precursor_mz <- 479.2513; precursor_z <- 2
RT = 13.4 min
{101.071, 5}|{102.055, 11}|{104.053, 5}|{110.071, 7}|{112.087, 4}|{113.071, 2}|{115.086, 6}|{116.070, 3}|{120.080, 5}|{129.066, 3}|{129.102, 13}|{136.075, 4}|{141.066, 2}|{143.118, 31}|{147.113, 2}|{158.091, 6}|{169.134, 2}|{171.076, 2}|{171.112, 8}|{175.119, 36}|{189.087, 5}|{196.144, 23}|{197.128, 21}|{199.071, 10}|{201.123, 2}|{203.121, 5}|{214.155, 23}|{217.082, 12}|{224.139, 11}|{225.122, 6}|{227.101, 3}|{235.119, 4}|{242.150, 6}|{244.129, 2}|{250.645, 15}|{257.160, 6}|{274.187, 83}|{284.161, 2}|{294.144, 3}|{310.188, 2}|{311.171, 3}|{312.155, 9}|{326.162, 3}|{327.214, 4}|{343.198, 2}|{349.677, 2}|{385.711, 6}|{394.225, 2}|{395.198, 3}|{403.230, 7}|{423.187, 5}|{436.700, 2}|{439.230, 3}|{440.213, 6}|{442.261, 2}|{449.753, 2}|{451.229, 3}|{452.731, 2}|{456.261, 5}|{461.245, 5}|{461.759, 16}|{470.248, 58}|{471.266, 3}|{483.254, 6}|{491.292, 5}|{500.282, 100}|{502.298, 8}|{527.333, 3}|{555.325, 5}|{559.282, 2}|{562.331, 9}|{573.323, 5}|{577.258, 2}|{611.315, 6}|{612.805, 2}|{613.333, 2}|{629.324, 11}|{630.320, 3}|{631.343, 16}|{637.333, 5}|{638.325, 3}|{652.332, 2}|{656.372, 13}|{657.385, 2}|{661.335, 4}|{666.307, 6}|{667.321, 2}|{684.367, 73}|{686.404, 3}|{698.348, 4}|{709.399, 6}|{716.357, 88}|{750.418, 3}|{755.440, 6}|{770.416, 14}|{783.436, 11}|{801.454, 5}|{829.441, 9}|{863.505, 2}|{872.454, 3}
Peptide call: QLSEPEVR (fairly high)
Modifications: none; Theoretical neutral mass: 956.4927 Da; Error: -4.9 ppm; Explained intensity: 56%; Backbone bonds with an ion: 7 of 7; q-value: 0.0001; Order not fixed by the main ion series: none
Fragment assignments: 175.119 -> y1, 274.187 -> y2, 403.230 -> y3, 500.282 -> y4, 250.645 -> y4++, 629.324 -> y5, 716.357 -> y6, 829.441 -> y7, 242.150 -> b2, 158.091 -> y1-NH3, 257.160 -> y2-NH3, 483.254 -> y4-NH3, 611.315 -> y5-H2O, 698.348 -> y6-H2O, 349.677 -> y6-H2O++, 224.139 -> b2-H2O, 225.122 -> b2-NH3, 311.171 -> b3-H2O, 312.155 -> b3-NH3, 440.213 -> b4-H2O, 666.307 -> b6-H2O, 101.071 -> a1, 214.155 -> a2, 470.248 -> prec-H2O++, 189.087 -> internal SE-CO, 199.071 -> internal SE-H2O, 201.123 -> internal LS, 217.082 -> internal SE, 227.101 -> internal EP, 102.055 -> imm. E, 112.087 -> imm. R-NH3

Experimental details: Taxon: Akkermansia muciniphila ATCC BAA-835. Peptides were generated by digestion with trypsin. The mass spectrometer used was Orbitrap Exploris 480, with HCD as the fragmentation method.